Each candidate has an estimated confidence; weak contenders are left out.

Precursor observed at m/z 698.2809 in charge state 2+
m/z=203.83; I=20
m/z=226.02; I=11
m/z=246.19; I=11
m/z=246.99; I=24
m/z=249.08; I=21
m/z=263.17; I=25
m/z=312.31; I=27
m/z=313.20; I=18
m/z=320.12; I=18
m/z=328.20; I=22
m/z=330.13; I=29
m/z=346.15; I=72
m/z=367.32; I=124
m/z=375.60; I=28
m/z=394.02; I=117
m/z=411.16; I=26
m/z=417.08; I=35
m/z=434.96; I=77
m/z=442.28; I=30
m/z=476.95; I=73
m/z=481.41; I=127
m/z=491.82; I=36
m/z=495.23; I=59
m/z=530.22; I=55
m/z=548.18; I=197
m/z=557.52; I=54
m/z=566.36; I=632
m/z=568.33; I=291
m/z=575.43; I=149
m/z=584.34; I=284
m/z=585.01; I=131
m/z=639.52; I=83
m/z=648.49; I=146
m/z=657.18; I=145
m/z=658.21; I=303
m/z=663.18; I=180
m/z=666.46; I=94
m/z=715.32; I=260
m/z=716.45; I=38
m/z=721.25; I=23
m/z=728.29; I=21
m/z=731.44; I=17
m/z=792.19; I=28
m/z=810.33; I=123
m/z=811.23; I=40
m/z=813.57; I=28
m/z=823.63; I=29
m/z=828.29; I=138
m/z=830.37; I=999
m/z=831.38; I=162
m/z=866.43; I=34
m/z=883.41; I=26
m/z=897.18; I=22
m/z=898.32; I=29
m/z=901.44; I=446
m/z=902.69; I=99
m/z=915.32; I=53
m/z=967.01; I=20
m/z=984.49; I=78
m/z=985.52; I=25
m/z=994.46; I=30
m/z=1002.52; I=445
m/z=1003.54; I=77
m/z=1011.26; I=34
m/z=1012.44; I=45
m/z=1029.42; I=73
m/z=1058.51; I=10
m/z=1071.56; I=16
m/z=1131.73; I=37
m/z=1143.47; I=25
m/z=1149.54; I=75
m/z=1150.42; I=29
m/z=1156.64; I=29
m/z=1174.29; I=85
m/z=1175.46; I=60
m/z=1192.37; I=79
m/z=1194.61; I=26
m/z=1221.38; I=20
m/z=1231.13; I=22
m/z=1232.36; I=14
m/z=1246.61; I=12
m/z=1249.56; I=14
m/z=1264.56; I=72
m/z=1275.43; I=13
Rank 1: MDM[Oxidation]TADFSNYGK - very high, 99%
Explained intensity: 68%
Protein: Cell wall-associated protease (wprA, P54423)
Residues: 612-623
Order not fixed by the main ion series: none
Matched peaks: 246.99 -> b2; 367.32 -> y3; 394.02 -> b3; 481.41 -> y4; 495.23 -> b4; 548.18 -> b5-H2O; 566.36 -> b5; 568.33 -> y5; 575.43 -> y10 2+; 663.18 -> b6-H2O; 715.32 -> y6; 716.45 -> y6 13C; 810.33 -> b7-H2O; 811.23 -> b7-H2O 13C; 828.29 -> b7; 830.37 -> y7; 831.38 -> y7 13C; 883.41 -> y8-H2O; 901.44 -> y8; 915.32 -> b8; 984.49 -> y9-H2O; 1002.52 -> y9; 1003.54 -> y9 13C; 1011.26 -> b9-H2O; 1012.44 -> b9-NH3; 1029.42 -> b9; 1149.54 -> y10; 1150.42 -> y10 13C; 1174.29 -> b10-H2O; 1192.37 -> b10; 1246.61 -> y11-H2O; 1249.56 -> b11; 1264.56 -> y11

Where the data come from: The sample is from Bacillus subtilis subsp. subtilis str. 168. Digest: trypsin. Which instrument? Q Exactive Plus. Fragments were measured at unit resolution, so match them within 0.5 m/z.